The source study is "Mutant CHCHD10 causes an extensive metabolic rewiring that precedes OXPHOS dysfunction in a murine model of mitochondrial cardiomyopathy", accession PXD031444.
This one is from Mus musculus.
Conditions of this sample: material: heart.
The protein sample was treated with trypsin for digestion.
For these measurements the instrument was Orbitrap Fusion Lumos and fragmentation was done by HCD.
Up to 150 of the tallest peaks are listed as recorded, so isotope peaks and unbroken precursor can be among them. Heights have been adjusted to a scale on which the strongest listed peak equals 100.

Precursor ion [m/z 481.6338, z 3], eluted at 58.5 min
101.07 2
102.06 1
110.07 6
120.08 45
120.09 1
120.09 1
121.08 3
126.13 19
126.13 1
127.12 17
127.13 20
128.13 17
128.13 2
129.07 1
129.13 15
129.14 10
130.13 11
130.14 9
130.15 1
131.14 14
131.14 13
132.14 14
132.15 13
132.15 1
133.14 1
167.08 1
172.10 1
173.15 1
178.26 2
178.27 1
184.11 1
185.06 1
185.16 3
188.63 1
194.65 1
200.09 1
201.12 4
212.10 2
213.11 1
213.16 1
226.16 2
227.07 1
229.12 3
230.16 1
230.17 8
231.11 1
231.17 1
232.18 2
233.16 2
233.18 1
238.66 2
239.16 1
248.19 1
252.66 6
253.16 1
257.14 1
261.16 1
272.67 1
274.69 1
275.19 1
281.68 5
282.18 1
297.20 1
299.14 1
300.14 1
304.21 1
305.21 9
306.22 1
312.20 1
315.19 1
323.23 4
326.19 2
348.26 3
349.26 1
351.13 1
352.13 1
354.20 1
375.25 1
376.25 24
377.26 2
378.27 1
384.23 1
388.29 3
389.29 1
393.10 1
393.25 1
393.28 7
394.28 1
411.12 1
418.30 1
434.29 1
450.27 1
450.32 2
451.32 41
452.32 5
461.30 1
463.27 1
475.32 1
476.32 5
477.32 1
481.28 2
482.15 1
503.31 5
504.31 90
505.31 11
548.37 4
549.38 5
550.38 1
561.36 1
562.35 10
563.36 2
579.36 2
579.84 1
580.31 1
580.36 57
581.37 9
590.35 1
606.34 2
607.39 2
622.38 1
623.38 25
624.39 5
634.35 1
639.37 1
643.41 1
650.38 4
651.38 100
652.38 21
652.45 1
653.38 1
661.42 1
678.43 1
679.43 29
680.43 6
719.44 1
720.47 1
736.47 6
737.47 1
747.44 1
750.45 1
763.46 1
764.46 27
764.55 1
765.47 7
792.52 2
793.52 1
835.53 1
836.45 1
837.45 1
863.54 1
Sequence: [+304.2071]-AQFLVEK[+304.2071] - near certain, 99%
Molecular formula: C55[13C]14H113N11[15N]4O17
Monoisotopic mass: 1441.8790 Da
Share of listed intensity explained: 87%
Backbone bonds with an ion: 6 of 6
Organism: Mus musculus
Neutral mass: 1441.880 Da
Residues whose order the peaks leave open: none
Assignments:
101.07  imm. Q
102.06  imm. E
120.08  imm. F
121.08  imm. F+i
126.13  reporter ion
126.13  reporter ion
127.12  reporter ion
127.13  reporter ion
128.13  reporter ion
128.13  reporter ion
129.13  reporter ion
129.14  reporter ion
130.13  reporter ion
130.14  reporter ion
130.15  reporter ion
131.14  reporter ion
131.14  reporter ion
132.14  reporter ion
132.15  reporter ion
132.15  reporter ion
133.14  reporter ion
185.16  int(LV-28)
201.12  int(VE-28)
213.16  int(LV)
226.16  y1^2
229.12  int(VE)
233.16  int(FL-28)
261.16  int(FL)
281.68  y2-18^2
282.18  y2-18^2+i
305.21  tag ion
306.22  tag ion+i
348.26  a1
349.26  a1+i
376.25  b1
377.26  b1+i
434.29  y1-17
451.32  y1
452.32  y1+i
476.32  a2
477.32  a2+i
504.31  b2
505.31  b2+i
562.35  y2-18
563.36  y2-18+i
580.36  y2
581.37  y2+i
623.38  a3
624.39  a3+i
634.35  b3-17
651.38  b3
652.38  b3+i
653.38  b3+2i
661.42  y3-18
679.43  y3
680.43  y3+i
736.47  a4
737.47  a4+i
747.44  b4-17
764.46  b4
765.47  b4+i
792.52  y4
793.52  y4+i
835.53  a5
863.54  b5